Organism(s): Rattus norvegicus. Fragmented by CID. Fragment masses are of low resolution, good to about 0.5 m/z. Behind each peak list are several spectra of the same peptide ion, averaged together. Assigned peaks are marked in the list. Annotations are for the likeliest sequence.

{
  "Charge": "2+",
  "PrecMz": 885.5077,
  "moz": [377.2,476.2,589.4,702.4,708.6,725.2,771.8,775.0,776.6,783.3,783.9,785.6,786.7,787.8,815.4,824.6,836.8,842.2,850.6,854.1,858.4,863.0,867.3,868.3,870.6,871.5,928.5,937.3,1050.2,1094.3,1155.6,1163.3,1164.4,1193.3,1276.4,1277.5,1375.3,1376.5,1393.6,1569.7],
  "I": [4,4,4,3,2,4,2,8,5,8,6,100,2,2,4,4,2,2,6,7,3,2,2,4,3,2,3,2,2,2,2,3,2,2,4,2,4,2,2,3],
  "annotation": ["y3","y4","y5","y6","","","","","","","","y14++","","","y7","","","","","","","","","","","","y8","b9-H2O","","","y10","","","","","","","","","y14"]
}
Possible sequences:
#1 SIPDAMNLILLLVTEK	99%
Chemical formula: C80H140N18O24S; Theoretical neutral mass: 1769.0009 Da; Share of listed intensity explained: 57%; Cleavages seen: 8 of 15; From protein: Leucine-rich PPR motif-containing protein, mitochondrial (Lrpprc, Q5SGE0); Residues: 333-348; Order not shown by the fragments: S1-I2, P3-M6, N7-L8, T14-K16